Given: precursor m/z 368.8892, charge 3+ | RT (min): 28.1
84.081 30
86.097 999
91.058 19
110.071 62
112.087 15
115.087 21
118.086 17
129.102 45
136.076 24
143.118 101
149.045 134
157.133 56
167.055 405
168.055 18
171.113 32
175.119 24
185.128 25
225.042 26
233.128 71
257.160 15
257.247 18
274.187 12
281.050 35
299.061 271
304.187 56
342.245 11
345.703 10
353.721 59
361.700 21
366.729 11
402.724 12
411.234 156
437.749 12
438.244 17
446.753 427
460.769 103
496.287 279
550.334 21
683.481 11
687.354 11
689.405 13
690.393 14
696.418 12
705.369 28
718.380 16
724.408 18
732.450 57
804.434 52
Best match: IAVDRYLRV - secure
Calculated monoisotopic mass: 1103.6451 Da | Precursor mass error: +0.6 ppm | Bonds covered: 7 of 8 | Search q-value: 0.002 | Precursor neutral mass: 1103.646 Da | Order not shown by the fragments: Y6-L7
Peak annotations: immonium L/I 86.097 | immonium R-NH3 112.087 | y1 118.086 | immonium Y 136.076 | internal AV-CO 143.118 | a2 157.133 | internal AV 171.113 | b2 185.128 | y2-NH3 257.160 | y2 274.187 | y5^2+ 353.721 | y6-NH3^2+ 402.724 | y6^2+ 411.234 | y7^2+ 460.769 | y8^2+ 496.287 | y4 550.334 | y5-NH3 689.405 | y6-NH3 804.434

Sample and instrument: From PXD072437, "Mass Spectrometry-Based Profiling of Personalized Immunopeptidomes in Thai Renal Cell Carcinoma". The sample is from Homo sapiens. Sample details: material: kidney tumour tissue; clinical group: renal cell carcinoma; extract: HLA class I immunopeptides (W6/32 immunoprecipitation); fraction: 4. Protease: none. Data were collected on Q Exactive HF.